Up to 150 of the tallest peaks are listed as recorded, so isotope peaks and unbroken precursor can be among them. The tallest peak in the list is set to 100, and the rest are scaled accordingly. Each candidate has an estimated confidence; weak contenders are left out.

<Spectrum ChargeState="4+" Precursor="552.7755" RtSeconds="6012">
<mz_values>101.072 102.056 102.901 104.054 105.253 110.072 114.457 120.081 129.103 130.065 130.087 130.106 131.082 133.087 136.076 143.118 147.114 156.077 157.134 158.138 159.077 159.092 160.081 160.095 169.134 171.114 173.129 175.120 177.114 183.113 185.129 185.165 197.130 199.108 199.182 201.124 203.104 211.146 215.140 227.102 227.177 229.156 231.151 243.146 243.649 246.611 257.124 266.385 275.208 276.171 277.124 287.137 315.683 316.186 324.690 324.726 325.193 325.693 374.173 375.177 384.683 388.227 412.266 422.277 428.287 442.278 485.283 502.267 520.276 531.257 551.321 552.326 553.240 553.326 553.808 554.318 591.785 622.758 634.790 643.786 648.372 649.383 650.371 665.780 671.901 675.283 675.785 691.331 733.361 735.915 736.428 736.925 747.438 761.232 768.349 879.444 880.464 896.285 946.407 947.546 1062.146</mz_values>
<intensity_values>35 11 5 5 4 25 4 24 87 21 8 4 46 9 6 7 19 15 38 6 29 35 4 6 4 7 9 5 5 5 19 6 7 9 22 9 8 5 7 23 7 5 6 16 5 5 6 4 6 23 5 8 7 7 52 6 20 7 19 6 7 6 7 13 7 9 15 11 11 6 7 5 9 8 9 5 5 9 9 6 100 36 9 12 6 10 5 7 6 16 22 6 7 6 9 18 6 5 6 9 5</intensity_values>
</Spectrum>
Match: SAQQC(cam)QDKWESLVPEFKK (prob. 99%)
Modified residues: carbamidomethylation on C5
Monoisotopic mass: 2207.0681 Da
Error: +2.2 ppm
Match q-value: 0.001
Neutral mass: 2207.073 Da
Residues whose order the peaks leave open: S1-A2, Q4-K8, W9-E10, S11-L12, P14-E15
Marked peaks:
mz,ion
101.072,imm(Q)
102.056,imm(E)
120.081,imm(F)
129.103,y1-H2O
130.087,y1-NH3
130.106,y1-H2O+i
131.082,a2
147.114,y1
159.077,b2
159.092,imm(W)
160.081,b2+i
160.095,imm(W)+i
275.208,y2
287.137,b3
315.683,y5-H2O²⁺
324.690,y5²⁺
325.193,y5²⁺+i
325.693,y5²⁺+2i
374.173,internal PEF
375.177,internal PEF+i
422.277,y3
502.267,internal PEFK
531.257,internal KWES
622.758,b10-NH3²⁺
648.372,y5
665.780,b11-H2O²⁺
747.438,y6
946.407,b8
947.546,y8

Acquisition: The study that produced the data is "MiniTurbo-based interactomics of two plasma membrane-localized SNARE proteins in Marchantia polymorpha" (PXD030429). The sample material stems from Marchantia polymorpha. Enzyme: trypsin. The instrument was Q Exactive, and the fragmentation method was HCD.